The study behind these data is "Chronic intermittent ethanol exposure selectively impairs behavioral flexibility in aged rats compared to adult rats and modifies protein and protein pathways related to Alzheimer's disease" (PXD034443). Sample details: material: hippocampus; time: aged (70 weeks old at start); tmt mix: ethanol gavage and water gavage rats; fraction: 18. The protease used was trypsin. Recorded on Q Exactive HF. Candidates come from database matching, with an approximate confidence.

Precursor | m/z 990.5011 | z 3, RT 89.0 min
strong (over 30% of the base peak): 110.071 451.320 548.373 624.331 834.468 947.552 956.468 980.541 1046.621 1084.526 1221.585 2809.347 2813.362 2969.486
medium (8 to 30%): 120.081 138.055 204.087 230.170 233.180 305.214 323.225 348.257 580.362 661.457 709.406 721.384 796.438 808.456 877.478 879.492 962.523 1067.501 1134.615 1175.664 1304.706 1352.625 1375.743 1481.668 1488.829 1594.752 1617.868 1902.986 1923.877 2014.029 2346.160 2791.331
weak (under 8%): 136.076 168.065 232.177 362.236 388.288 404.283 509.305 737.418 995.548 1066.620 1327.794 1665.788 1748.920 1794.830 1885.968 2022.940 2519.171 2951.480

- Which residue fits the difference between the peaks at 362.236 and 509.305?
  The two peaks differ by 147.069; this matches phenylalanine (F), residue mass 147.068.

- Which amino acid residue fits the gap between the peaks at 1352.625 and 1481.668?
  Gap of 129.043 observed, consistent with residue mass 129.043 for glutamate (E).

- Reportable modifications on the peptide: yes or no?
  Yes; a TMTpro tag on the N-terminus, carbamidomethylation on C16 and a TMTpro tag on K20.

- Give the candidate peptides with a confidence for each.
  (+304.21)-GFDPLLVEEALEMHQC(+57.02)SEEK(+304.21)
Estimated confidence: 99%

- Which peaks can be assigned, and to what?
  b_3	624.331
parent	2969.486
b_6	947.552
b_7	1046.621
b_5	834.468
y_7	1221.585
y_5	956.468
y_1	451.320
y_6	1084.526
immonium H	110.071
y_8	1352.625
b_10	1375.743
y_17	2346.160
b_9	1304.706
b_8	1175.664
y_4	796.438
b_4	721.384
intact tag	305.214
b_12	1617.868
y_9	1481.668
y_6-NH3	1067.501
y_2	580.362
b_11	1488.829
y_10	1594.752
immonium F	120.081
y_3	709.406
b_15	2014.029
y_13	1923.877
y_11	1665.788
y_14	2022.940
y_12	1794.830
b_2	509.305
b_13	1748.920
b_19	2519.171
b_1	362.236
b_14	1885.968

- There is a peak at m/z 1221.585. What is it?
  Assignment for m/z 1221.585: y_7, i.e. the last 7 residues (HQCSEEK), charge 1+.

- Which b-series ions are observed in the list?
  b1, b2, b3, b4, b5, b6, b7, b8, b9, b10, b11, b12, b13, b14, b15 and b19.

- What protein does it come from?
  Ubiquitin-associated protein 1 (Ubap1, Q5XIS7), residues 437 to 456.